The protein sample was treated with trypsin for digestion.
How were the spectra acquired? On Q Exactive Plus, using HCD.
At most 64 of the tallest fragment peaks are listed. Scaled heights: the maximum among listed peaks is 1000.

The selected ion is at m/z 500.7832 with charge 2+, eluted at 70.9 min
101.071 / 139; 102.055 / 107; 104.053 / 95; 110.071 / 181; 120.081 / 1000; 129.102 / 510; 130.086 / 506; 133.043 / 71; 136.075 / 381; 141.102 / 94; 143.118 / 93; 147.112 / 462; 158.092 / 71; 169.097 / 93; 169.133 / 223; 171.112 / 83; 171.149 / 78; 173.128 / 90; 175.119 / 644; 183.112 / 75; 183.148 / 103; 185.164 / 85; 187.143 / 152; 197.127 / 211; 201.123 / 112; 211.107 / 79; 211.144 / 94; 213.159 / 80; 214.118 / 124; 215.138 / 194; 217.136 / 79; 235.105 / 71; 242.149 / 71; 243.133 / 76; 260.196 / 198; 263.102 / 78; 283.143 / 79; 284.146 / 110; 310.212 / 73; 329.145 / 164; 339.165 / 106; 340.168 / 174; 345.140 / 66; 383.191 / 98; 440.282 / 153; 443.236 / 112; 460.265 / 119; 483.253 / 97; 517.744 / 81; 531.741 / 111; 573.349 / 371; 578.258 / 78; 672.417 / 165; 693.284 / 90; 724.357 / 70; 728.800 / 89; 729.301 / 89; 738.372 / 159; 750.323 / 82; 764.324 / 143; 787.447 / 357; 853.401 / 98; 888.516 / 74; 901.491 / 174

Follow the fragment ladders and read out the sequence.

The neutral mass calculated from the precursor m/z 500.7832 and charge 2+ is 999.552 Da.

Here is the y series, read from the C-terminus and starting from water plus a proton (19.018):
y1 175.119: +156.101 = R
y3 460.265: +285.146 = a mass that would fit E + R, or V + W
y4 573.349: +113.084 = L/I
y5 672.417: +99.068 = V
y6 787.447: +115.030 = D
y7 901.491: +114.044 = N
Gap from the last y ion to MH+: 99.07 = V

The b ions, taken from the N-terminus, build up from a proton (1.007):
b2 214.118: +213.111 = a mass that would fit G + R, or N + V
b3 329.145: +115.027 = D

What the steps support is VNDVL<285.146>R; they leave the rest open. Read L as L or I.

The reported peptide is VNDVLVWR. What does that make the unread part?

VW accounts for the 285.146 gap (calc. 285.148).
Its calculated mass is 999.550 Da, and the precursor gives 999.552.

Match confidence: 0.99
Ions assigned: 175.119 is y1, 573.349 is y4, 787.447 is y6, 901.491 is y7, 672.417 is y5, 329.145 is b3, 214.118 is b2, 460.265 is y3, 443.236 is y3-17, 158.092 is y1-17